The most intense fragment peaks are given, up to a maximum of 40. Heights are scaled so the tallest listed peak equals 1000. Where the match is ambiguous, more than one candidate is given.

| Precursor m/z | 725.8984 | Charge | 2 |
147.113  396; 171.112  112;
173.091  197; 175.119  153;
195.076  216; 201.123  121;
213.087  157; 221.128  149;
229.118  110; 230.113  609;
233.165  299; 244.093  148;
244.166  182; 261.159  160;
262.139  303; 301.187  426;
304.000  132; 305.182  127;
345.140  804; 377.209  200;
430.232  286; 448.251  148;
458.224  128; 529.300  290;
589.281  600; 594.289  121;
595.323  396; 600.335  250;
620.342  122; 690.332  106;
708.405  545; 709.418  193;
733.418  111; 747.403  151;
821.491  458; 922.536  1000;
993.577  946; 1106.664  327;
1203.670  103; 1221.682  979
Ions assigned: 175.119: y1 +R | 448.251: y4 +TTA | 595.323: y5 +F | 708.405: y6 +L | 821.491: y7 +L | 922.536: y8 +T | 993.577: y9 +A | 1106.664: y10 +L | 1221.682: y11 +D | 230.113: b2 +TQ | 345.140: b3 +D | 458.224: b4 +L | 1203.670: y11-H2O | 213.087: b2-NH3 | 430.232: a4 | 173.091: int AT | 201.123: int DL-CO | 229.118: int DL | 233.165: int LF-CO | 244.093: int QD | 261.159: int LF
Shortlist:
1) TQDLATLLFTTAR (99%)
Modifications: none
Chemical formula: C64H107N17O21
Mass error: -0.3 ppm
Explained intensity: 66%
Cleavages seen: 9 of 12
Source protein: Endoplasmic reticulum aminopeptidase 2 (ERAP2, A6QPT7)
Neutral mass: 1449.782 Da

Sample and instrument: The sample under study is from Bos taurus. The sample: material: hypothalamic arcuate nucleus. Proteolysis was carried out with trypsin. Instrument = Q Exactive HF; fragmentation = HCD.